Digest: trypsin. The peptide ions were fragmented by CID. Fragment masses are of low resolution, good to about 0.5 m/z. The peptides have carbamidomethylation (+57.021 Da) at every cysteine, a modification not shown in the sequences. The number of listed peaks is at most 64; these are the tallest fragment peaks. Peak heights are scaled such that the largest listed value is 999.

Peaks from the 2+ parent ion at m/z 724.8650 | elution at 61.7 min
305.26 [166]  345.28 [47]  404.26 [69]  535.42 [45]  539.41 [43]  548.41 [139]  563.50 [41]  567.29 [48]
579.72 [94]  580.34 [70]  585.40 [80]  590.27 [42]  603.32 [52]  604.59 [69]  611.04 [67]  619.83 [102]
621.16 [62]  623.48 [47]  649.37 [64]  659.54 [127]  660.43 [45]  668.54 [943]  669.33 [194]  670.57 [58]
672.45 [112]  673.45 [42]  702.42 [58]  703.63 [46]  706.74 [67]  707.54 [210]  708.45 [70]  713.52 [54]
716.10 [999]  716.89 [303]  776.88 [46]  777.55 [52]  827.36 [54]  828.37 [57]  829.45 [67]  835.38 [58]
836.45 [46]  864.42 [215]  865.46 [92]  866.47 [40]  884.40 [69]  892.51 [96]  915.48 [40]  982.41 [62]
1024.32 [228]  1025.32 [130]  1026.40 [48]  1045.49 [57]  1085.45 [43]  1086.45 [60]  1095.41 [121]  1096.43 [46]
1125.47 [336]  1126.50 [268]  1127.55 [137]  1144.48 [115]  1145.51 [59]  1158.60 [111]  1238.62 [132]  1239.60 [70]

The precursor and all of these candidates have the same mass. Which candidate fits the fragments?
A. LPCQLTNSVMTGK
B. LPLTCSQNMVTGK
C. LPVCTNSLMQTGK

The answer is B. Matched b and y ion counts: 9 for A, 16 for B and 5 for C.

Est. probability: 99%
Matched peaks: 305.26 y3, 404.26 y4, 535.42 y5, 649.37 y6, 777.55 y7, 864.42 y8, 1024.32 y9, 1125.47 y10, 1238.62 y11, 619.83 y11++, 668.54 y12++, 585.40 b5, 672.45 b6, 1045.49 b9, 1144.48 b10, 659.54 y12-H2O++, 567.29 b5-H2O, 716.10 precursor-H2O++, 673.45 b6 isotope, 865.46 y8 isotope, 1025.32 y9 isotope, 1145.51 b10 isotope, 1239.60 y11 isotope